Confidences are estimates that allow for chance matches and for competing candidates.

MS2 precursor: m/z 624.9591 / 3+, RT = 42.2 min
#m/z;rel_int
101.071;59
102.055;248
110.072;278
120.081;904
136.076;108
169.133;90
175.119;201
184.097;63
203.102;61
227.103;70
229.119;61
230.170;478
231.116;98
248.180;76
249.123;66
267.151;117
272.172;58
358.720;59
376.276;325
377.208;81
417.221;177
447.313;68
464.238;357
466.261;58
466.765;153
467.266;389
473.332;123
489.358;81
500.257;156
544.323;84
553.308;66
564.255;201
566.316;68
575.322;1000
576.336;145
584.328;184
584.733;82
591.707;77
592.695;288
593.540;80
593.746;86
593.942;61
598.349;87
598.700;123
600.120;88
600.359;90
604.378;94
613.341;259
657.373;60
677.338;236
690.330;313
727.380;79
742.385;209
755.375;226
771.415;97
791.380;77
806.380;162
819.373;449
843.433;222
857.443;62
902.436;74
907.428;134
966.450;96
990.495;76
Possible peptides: {"[TMT6plex]-M[Oxidation]SPEEFTEIM[Oxidation]NQR": "high, 99%"}
Mods: a TMT 6/10/11-plex tag on the N-terminus, oxidation on M1 and oxidation on M10 | Molecular formula: C75[13C]4H126N19[15N]O28S2 | Calculated mass: 1871.8596 Da | Precursor mass error: -2.2 ppm | Intensity explained: 49% | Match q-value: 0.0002
Matched peaks: y1+ at 175.12; y3+ at 417.22; y4+ at 564.26; y5+ at 677.34; y6+ at 806.38; y7+ at 907.43; b1+ at 377.21; b2+ at 464.24; b4+ at 690.33; b5+ at 819.37; b6+ at 966.45; y4-CH4SO+ at 500.26; y5-CH4SO+ at 613.34; y6-CH4SO+ at 742.39; y7-CH4SO+ at 843.43; y8-CH4SO+ at 990.50; b5-CH4SO+ at 755.38; a5+ at 791.38; immonium Q at 101.07; immonium E at 102.06; immonium F at 120.08; tag ion at 230.17

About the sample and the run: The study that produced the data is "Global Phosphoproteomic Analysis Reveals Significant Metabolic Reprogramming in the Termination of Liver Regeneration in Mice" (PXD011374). Sample species: Mus musculus. Sample conditions: material: liver; extract: phosphopeptides (IMAC enrichment). The sample was digested using trypsin. How were the spectra acquired? On Q Exactive Plus, using HCD.